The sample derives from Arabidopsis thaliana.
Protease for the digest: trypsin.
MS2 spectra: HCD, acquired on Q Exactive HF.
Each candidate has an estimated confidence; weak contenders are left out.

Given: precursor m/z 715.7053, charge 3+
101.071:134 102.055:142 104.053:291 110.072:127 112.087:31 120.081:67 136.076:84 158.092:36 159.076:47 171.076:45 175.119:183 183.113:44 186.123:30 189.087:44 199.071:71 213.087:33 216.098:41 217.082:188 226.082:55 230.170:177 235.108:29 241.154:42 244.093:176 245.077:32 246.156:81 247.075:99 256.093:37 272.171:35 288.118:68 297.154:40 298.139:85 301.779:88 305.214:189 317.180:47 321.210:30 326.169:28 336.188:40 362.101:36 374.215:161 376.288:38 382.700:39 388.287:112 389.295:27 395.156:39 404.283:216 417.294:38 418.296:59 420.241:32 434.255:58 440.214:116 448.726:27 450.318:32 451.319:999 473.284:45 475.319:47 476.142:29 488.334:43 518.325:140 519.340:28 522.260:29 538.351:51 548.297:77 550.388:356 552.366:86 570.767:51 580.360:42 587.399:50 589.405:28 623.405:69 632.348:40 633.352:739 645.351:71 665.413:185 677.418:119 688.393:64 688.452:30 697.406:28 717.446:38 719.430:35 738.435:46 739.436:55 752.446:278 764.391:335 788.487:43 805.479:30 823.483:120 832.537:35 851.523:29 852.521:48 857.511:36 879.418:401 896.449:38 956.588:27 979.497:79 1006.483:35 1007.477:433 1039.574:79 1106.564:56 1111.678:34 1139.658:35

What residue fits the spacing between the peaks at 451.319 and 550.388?
Observed 99.069, residue mass 99.068, matched to valine (V).

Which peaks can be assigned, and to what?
[(451.32, "y(1)"), (550.39, "y(2)"), (665.41, "y(3)"), (752.45, "y(4)"), (823.48, "y(5)"), (404.28, "b(1)"), (518.33, "b(2)"), (633.35, "b(3)"), (764.39, "b(4)"), (879.42, "b(5)"), (1007.48, "b(6)"), (805.48, "y(5)-H2O"), (376.29, "a(1)"), (159.08, "int AS"), (189.09, "int SE-CO"), (199.07, "int SE-H2O"), (216.10, "int DQ-CO"), (217.08, "int SE"), (244.09, "int DQ"), (247.08, "int DM"), (288.12, "int SEA"), (362.10, "int DMD"), (476.14, "int NDMD"), (101.07, "imm Q"), (102.06, "imm E"), (104.05, "imm M"), (305.21, "intact tag")]

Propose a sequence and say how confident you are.
[TMTpro]-VNDMDQVSEASDVK[TMTpro]
Confidence: 99%

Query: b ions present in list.
b1, b2, b3, b4, b5 and b6.

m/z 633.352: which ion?
m/z 633.352, ion b(3), the first 3 residues (VND), charge 1+.

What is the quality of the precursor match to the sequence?
Using the theoretical m/z of 715.7045, one obtains an error of +1.1 ppm.

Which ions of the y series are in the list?
y1, y2, y3, y4 and y5.